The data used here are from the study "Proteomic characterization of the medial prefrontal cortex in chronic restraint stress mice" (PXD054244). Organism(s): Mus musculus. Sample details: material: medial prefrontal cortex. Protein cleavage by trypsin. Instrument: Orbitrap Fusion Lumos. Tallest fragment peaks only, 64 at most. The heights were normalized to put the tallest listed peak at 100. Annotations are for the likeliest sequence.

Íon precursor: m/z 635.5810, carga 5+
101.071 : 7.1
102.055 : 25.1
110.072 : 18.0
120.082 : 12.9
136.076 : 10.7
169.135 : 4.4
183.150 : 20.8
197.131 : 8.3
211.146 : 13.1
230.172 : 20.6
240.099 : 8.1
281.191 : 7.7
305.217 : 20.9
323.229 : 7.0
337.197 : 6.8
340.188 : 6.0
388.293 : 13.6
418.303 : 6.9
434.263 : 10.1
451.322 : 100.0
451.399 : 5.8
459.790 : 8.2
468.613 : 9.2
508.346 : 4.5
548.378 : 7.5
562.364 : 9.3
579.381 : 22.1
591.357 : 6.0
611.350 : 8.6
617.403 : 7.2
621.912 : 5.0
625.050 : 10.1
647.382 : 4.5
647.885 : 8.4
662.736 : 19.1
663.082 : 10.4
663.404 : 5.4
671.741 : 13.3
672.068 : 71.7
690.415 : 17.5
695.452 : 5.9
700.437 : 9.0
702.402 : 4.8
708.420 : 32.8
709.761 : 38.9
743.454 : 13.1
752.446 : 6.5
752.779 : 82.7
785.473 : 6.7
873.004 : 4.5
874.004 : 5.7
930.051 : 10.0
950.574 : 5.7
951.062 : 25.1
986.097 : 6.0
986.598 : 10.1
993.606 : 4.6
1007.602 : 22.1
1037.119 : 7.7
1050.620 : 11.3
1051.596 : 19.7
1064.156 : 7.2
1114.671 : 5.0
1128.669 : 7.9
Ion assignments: 451.322 y1; 752.779 b14+++; 672.068 b12+++; 709.761 b13+++; 708.420 y3; 951.062 b11++; 102.055 E immonium; 1007.602 b12++; 579.381 y2; 305.217 cleaved tag; 183.150 internal-PI-CO; 690.415 y3-H2O; 211.146 internal-PI; 434.263 b1; 562.364 y2-NH3; 611.350 b5++; 459.790 y5++; 1128.669 b14++; 1064.156 b13++; 101.071 Q immonium; 785.473 b8-H2O++; 340.188 internal-LEP; 591.357 b10+++
Putative peptide: (tmtpro)-EPEK(tmtpro)EIRPALELLEPIEQK(tmtpro) (99%)
Precursor error: +4.9 ppm
Intensity explained: 61%
Backbone bonds with an ion: 10 of 18
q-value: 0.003
From protein: Rab GDP dissociation inhibitor beta (Gdi2, Q61598)
Location: 361-379
Species: Mus musculus
Neutral mass: 3172.869 Da
Order taken from the database: P2-E5, I6-L10, P15-I16